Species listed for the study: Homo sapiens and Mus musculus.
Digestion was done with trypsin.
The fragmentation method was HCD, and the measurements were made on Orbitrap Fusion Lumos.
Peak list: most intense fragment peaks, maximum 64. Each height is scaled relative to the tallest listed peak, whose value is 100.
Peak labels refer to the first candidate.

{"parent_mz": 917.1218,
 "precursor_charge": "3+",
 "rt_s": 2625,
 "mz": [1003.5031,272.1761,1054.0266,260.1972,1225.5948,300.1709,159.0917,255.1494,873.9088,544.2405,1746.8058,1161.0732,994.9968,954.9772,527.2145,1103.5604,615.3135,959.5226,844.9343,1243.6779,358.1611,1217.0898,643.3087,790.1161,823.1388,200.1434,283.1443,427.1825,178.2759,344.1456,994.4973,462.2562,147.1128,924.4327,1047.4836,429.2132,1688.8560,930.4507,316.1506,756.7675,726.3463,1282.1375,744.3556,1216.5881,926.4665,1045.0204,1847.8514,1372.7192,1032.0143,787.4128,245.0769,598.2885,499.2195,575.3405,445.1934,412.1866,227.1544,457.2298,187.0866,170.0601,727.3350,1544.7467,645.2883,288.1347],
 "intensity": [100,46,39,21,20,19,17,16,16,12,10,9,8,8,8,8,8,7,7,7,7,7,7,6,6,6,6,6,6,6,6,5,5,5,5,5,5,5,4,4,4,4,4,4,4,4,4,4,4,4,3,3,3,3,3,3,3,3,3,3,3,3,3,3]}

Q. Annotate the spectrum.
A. [(147.1128, "y1 +K"), (260.1972, "y2 +I"), (462.2562, "y4 +SD"), (575.3405, "y5 +L"), (959.5226, "y9"), (1243.6779, "y12 +GAR"), (1372.7192, "y13 +E"), (1688.8560, "y16 +STQ"), (844.9343, "y16^2"), (926.4665, "y17^2 +Y"), (954.9772, "y18^2 +G"), (1003.5031, "y19^2 +P"), (1054.0266, "y20^2 +T"), (1103.5604, "y21^2 +V"), (1161.0732, "y22^2 +D"), (1225.5948, "y23^2 +E"), (1282.1375, "y24^2 +L"), (300.1709, "b2 +WL"), (429.2132, "b3 +E"), (544.2405, "b4 +D"), (643.3087, "b5 +V"), (744.3556, "b6 +T"), (994.4973, "y19-H2O^2"), (994.9968, "y19-NH3^2"), (1045.0204, "y20-H2O^2"), (1216.5881, "y23-H2O^2"), (1217.0898, "y23-NH3^2"), (726.3463, "b6-H2O"), (272.1761, "a2"), (615.3135, "a5"), (245.0769, "int(ED)"), (316.1506, "int(DVT)"), (344.1456, "int(EDV)"), (358.1611, "int(LED)"), (445.1934, "int(EDVT)"), (457.2298, "int(LEDV)"), (159.0917, "imm(W)")]

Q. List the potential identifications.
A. {"WLEDVTPGYSTQEGARPGMVLSDIK": "confident"}

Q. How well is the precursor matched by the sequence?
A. Calculated m/z: 917.1216; error: +0.3 ppm.

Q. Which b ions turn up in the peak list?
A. b2, b3, b4, b5 and b6.

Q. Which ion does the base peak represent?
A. Ion: y19^2. m/z: 1003.5031. Corresponds to the last 19 residues (PGYSTQEGARPGMVLSDIK), charge 2+.

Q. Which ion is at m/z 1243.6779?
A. At m/z 1243.6779: y12, corresponding to the last 12 residues (GARPGMVLSDIK), charge 1+.